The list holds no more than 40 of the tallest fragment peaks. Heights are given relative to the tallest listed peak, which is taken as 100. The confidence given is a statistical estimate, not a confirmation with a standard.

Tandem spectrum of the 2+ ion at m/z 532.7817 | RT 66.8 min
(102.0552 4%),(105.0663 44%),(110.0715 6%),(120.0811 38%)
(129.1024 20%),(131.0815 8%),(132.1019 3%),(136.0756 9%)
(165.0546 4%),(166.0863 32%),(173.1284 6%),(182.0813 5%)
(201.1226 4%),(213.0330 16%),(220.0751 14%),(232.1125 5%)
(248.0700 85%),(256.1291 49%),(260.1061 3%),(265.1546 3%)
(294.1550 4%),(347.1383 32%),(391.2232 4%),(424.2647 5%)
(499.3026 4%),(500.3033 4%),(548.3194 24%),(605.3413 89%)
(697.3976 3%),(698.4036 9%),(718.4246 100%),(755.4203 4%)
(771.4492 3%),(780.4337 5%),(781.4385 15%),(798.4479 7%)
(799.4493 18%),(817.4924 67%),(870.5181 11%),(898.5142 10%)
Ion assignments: 182.0813: y1, 548.3194: y4, 605.3413: y5, 718.4246: y6, 817.4924: y7, 248.0700: b2, 347.1383: b3, 220.0751: a2, 232.1125: C(+57.02)V-CO internal, 260.1061: C(+57.02)V internal, 424.2647: LGPR internal, 136.0756: immonium Y
Top candidate: SC(+57.02)VLGPRLY - 99%
Modified residues: carbamidomethylation on C2
Mass error: +0.4 ppm
Bonds covered: 5 of 8
Protein's organism: Homo sapiens
Measured neutral mass: 1063.549 Da

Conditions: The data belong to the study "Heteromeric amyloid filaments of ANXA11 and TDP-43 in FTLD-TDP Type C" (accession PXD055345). The biological source of the sample is Homo sapiens. Experimental condition: material: prefrontal cortex, sarkosyl-insoluble filament extract; clinical group: FTLD-TDP type C; extract: sarkosyl-insoluble, chymotrypsin digest; fraction: 3. Protein cleavage by chymotrypsin. The spectra come from Q Exactive Plus, and fragmentation was by HCD.